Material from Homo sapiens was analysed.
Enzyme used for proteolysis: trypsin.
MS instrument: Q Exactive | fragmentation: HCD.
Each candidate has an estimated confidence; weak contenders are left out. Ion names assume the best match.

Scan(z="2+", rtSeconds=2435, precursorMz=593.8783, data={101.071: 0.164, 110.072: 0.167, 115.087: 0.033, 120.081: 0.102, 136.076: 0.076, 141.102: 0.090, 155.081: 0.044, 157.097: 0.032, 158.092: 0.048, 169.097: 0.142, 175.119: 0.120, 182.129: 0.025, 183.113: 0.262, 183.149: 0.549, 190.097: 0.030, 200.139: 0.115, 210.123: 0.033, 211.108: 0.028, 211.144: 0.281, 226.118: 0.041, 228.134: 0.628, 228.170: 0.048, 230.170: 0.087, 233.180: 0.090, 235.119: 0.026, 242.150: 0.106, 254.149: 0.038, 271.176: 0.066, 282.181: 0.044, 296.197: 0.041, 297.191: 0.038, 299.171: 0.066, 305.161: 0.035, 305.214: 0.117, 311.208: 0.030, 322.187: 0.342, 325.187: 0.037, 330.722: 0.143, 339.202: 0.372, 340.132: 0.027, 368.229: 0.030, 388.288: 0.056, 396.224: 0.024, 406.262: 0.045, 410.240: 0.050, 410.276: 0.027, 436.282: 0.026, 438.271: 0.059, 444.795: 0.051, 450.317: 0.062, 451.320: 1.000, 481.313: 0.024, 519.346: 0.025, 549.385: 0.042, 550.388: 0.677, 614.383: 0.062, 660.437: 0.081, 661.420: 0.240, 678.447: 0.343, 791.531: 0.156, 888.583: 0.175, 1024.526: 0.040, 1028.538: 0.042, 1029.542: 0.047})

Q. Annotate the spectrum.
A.
ion	m/z
y1	451.320
y2	550.388
y3	678.447
y4	791.531
y5	888.583
y5++	444.795
b3	228.134
b4	299.171
b5	396.224
y3-H2O	660.437
y3-NH3	661.420
y5-NH3++	436.282
b3-H2O	210.123
a2	101.071
a3	200.139
a4	271.176
a5	368.229
internal AP-CO	141.102
internal GV	157.097
internal AP	169.097
internal PL-CO	183.149
internal PL	211.144
internal LQ	242.150
internal APL	282.181
internal GVAP	325.187
internal PLQ	339.202
internal APLQ	410.240
internal PLQV	438.271
tag ion	305.214

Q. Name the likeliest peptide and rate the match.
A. AGVAPLQVK(+304.21) - confident, 99%

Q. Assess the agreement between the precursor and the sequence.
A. Taking 593.8776 as the calculated m/z, the error equals +1.2 ppm.

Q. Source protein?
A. Filamin-A (FLNA, P21333), residues 1478 to 1486.

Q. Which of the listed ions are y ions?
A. y1, y2, y3, y4 and y5.